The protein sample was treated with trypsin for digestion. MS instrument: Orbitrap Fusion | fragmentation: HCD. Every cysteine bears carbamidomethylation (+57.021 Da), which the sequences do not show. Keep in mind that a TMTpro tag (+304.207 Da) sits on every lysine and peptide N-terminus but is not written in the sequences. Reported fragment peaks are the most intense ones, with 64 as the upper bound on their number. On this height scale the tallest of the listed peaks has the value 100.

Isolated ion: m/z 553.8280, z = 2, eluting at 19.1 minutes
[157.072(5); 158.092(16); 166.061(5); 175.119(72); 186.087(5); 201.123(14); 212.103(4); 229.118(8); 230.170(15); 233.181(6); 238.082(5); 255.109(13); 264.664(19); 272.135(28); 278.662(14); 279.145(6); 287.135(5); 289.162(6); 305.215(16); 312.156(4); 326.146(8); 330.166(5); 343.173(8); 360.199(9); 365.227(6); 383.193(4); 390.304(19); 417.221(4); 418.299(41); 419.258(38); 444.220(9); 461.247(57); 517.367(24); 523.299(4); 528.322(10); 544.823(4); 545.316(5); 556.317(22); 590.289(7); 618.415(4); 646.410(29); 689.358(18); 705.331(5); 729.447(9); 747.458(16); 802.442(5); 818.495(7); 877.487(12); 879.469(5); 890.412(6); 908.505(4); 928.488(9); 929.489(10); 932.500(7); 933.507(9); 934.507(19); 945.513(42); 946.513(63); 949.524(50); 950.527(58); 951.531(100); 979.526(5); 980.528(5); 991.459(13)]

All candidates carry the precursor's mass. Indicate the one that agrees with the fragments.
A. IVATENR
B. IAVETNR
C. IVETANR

Option C: IVETANR. Matched b and y ions stand at 7 for A, 5 for B and 11 for C.

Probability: 99%
Peak identities: y1-17 158.092; y1 175.119; y2-17 272.135; y5-17(2+) 287.135; y2 289.162; tag ion 305.215; int VET-18 312.156; int VET 330.166; y3-17 343.173; y3 360.199; a1 390.304; b1 418.299; y4-17 444.220; y4 461.247; b2 517.367; precursor-18(2+) 544.823; precursor-17(2+) 545.316; y5 590.289; a3 618.415; b3 646.410; y6 689.358; b4-18 729.447; b4 747.458; b5 818.495